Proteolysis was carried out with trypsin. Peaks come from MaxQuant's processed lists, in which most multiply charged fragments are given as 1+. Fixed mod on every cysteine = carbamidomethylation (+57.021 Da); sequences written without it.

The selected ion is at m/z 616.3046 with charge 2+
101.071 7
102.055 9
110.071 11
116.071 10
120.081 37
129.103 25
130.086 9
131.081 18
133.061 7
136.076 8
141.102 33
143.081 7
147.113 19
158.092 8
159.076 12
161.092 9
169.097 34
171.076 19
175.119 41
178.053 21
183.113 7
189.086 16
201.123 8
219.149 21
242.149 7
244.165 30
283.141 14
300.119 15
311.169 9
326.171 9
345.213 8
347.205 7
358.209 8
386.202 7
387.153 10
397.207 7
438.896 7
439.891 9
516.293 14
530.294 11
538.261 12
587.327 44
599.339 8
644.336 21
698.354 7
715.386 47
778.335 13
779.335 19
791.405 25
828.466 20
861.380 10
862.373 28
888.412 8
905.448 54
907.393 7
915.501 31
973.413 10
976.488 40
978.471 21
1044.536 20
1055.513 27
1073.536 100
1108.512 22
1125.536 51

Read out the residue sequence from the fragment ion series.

The 2+ precursor at m/z 616.3046 corresponds to a neutral mass of 1230.595 Da.

y series, reading in from the C-terminus, initial value water plus a proton (19.018):
y1 147.113: +128.095 = K
y2 244.165: +97.052 = P
y3 345.213: +101.048 = T
y5 530.294: +185.081 = a gap that fits A + N, or G + Q (order open)
y6 644.336: +114.042 = N
y7 791.405: +147.069 = F
y8 905.448: +114.043 = N
y9 976.488: +71.040 = A
y10 1073.536: +97.048 = P
From the last y ion up to MH+: 158.07 = a gap that fits A + S, or G + T (order open)

Result: [158.07 Da]PANFN[185.081 Da]TPK, incomplete where a mass is shown.

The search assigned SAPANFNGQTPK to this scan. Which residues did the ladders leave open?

Gap 158.07 -> SA (158.069)
Gap 185.081 -> GQ (185.080)
Calculated mass 1230.599 Da; observed 1230.595 Da.

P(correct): 99%
What each peak is: y1+ = 147.113, y2+ = 244.165, y3+ = 345.213, y5+ = 530.294, y6+ = 644.336, y7+ = 791.405, y8+ = 905.448, y9+ = 976.488, y10+ = 1073.536, b2+ = 159.076, y1-H2O+ = 129.103, y1-NH3+ = 130.086, a2+ = 131.081, int. PAN = 283.141, immonium Q = 101.071, immonium F = 120.081